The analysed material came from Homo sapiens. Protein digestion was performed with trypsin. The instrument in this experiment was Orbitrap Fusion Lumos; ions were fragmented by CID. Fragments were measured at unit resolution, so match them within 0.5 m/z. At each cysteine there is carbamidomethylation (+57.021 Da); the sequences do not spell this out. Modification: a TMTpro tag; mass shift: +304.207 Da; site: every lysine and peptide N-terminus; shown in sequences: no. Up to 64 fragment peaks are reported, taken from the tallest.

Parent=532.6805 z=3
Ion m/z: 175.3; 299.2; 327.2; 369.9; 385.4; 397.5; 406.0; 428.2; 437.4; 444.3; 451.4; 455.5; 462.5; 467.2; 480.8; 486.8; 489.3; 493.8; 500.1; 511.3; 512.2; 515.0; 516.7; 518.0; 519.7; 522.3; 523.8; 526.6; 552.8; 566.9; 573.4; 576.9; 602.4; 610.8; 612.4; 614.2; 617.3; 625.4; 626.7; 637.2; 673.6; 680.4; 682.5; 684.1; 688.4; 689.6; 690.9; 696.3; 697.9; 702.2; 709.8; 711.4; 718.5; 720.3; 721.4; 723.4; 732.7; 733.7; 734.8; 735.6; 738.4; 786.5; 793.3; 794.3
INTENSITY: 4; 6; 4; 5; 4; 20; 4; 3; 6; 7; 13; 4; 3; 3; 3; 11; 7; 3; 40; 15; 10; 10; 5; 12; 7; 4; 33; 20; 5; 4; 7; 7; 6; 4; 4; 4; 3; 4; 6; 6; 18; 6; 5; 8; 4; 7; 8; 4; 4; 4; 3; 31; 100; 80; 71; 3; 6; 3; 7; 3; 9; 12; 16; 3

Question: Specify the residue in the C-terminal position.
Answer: Arginine, R.

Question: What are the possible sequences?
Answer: ALLALPIRPATR, probability 0.99

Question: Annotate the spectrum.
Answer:
* 444.3 = y4
* 489.3 = b2
* 526.6 = precursor-H2O^3
* 602.4 = b3
* 673.6 = b4
* 711.4 = b11^2
* 786.5 = b5
* 793.3 = y7-NH3
* 794.3 = y7-NH3 13C

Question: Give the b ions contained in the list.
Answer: b2, b3, b4, b5 and b11.